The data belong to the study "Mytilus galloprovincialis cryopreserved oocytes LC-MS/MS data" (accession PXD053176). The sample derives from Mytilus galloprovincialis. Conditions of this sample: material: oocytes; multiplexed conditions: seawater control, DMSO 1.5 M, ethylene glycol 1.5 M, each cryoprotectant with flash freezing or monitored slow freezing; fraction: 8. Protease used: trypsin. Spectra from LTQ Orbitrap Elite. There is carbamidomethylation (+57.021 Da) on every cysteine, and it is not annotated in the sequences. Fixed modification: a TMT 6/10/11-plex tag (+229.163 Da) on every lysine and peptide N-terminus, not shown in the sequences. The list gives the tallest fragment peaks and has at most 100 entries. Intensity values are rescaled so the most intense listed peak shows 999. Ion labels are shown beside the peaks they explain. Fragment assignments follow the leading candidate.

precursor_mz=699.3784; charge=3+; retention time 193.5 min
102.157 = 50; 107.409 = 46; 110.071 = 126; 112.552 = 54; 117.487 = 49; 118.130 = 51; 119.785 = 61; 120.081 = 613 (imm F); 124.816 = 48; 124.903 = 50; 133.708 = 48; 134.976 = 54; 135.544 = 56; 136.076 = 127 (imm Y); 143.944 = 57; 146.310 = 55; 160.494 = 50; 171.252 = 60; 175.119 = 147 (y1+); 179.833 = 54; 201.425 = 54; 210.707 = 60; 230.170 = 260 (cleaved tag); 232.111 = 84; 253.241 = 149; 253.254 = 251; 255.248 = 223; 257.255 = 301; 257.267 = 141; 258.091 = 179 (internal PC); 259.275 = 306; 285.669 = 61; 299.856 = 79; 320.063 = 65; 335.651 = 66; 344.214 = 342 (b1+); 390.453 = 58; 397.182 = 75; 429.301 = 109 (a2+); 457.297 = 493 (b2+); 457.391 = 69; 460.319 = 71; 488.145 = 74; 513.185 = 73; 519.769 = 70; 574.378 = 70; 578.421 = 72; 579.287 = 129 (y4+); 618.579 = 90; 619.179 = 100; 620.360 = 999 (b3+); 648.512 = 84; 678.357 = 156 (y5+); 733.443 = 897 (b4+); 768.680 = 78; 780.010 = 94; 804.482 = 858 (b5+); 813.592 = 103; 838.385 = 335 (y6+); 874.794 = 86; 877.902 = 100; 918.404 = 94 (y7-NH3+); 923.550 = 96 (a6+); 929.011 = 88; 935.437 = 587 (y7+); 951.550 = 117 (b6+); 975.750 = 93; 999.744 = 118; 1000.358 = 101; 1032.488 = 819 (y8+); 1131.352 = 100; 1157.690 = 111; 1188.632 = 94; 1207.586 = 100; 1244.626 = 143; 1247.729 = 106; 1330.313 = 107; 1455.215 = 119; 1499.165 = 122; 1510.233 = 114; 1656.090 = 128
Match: NIYLAFLPPCVFQER
Confidence in the match: high
Other possibilities: nothing close
Modified residues: only the fixed ones | Theoretical neutral mass: 2095.1128 Da | Precursor error: +0.3 ppm | Cleavages seen: 12 of 14 | From protein: Uncharacterized protein (MGAL_10B085410, A0A8B6G8K2) | Residues: 194-208 | Observed mass: 2095.113 Da